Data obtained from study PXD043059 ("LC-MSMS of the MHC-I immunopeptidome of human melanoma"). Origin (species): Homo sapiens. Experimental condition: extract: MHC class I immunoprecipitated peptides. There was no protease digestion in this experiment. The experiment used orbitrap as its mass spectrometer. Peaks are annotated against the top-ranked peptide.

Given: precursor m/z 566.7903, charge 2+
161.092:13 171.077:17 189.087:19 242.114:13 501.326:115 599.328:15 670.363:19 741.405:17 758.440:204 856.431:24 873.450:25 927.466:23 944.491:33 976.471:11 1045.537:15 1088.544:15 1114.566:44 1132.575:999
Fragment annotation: 501.326 y4 | 873.450 y8 | 944.491 y9 +A | 1045.537 y10 +T | 189.087 b2 +ST | 599.328 y5-NH3 | 670.363 y6-NH3 | 741.405 y7-NH3 | 856.431 y8-NH3 | 927.466 y9-NH3 | 171.077 b2-H2O | 242.114 b3-H2O | 161.092 a2 | 1132.575 parent
Putative peptide: STADAADLRGR
Reliability: very strong, 99%
Elemental formula: C44H77N17O18
Precursor error: +2.5 ppm
Matched intensity: 83%
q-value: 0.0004
Protein: Serine/threonine-protein phosphatase 6 regulatory ankyrin repeat subunit C (ANKRD52, Q8NB46)
Precursor neutral mass: 1131.566 Da